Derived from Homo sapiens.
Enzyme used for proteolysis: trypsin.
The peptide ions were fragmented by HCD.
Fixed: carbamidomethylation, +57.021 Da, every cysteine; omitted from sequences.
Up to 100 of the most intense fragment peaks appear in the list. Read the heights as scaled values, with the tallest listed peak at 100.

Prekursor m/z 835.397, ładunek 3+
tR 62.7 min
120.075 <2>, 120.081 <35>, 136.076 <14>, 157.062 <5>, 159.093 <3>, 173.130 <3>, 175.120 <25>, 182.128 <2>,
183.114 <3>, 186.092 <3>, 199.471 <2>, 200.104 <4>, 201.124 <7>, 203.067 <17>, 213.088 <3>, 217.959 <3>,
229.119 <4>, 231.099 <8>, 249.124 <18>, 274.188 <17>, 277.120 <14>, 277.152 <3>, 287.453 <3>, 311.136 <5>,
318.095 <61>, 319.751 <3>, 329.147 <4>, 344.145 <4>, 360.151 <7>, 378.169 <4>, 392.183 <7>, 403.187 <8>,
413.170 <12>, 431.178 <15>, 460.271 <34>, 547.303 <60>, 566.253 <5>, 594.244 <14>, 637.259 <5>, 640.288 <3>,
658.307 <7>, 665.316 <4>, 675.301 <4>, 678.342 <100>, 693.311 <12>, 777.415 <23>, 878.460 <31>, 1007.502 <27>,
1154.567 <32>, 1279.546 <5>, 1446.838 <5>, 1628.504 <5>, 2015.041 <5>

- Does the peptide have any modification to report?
  No, there is none to report.

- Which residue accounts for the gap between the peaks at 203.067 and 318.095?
  Between the peaks lies a gap of 115.028, matching aspartate (D), for which the residue mass is 115.027.

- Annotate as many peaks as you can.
  175.120 is y1, 274.188 is y2, 460.271 is y3, 547.303 is y4, 678.342 is y5, 777.415 is y6, 878.460 is y7, 1007.502 is y8, 1154.567 is y9, 203.067 is b2, 318.095 is b3, 431.178 is b4, 594.244 is b5, 693.311 is b6, 413.170 is b4-H2O, 675.301 is b6-H2O, 403.187 is a4, 665.316 is a6, 173.130 is VT-CO internal, 183.114 is VT-H2O internal, 200.104 is AQ internal, 201.124 is VT internal, 213.088 is TE-H2O internal, 229.119 is DL internal, 231.099 is TE internal, 249.124 is FE-CO internal, 277.120 is FE internal, 311.136 is EAQ-H2O internal, 329.147 is EAQ internal, 344.145 is DDL internal, 378.169 is FET internal, 392.183 is DLY internal, 120.081 is imm(F), 136.076 is imm(Y), 159.093 is imm(W)

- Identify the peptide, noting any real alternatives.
  1. SDDLYVTEEAQVFETVMSWVR (99%)

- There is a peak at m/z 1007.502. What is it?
  m/z 1007.502 is due to y8, that is, the last 8 residues (ETVMSWVR), charge 1+.

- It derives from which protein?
  Kelch-like protein 6 (KLHL6, Q8WZ60), residues 224 to 244.